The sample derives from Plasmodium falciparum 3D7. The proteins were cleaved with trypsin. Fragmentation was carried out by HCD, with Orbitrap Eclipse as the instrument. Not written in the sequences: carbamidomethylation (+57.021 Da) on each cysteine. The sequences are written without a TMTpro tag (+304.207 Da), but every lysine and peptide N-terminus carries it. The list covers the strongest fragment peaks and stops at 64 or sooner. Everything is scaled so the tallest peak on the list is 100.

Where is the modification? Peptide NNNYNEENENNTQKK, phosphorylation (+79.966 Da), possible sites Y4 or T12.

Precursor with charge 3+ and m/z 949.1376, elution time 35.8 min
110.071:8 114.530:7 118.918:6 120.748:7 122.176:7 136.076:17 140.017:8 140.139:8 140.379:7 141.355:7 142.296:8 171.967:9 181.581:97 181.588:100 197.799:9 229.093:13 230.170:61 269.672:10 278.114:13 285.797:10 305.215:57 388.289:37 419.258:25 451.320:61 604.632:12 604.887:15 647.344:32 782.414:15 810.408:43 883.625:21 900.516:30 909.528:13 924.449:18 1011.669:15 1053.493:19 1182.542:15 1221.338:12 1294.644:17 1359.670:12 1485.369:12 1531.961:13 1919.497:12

A fit to b4 at 810.408, b5 at 924.449 and b6 at 1053.493 is obtained with T12 and not with Y4. The peptide is NNNYNEENENNT(ph)QKK; the site is T12.

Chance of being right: 0.99
Ion assignments: 136.076 [imm. Y]; 305.215 [tag ion]; 419.258 [b1]; 451.320 [y1]; 604.887 [y5-H3PO4++]; 647.344 [b3]; 782.414 [a4]; 810.408 [b4]; 883.625 [y2]; 924.449 [b5]; 1053.493 [b6]; 1182.542 [b7]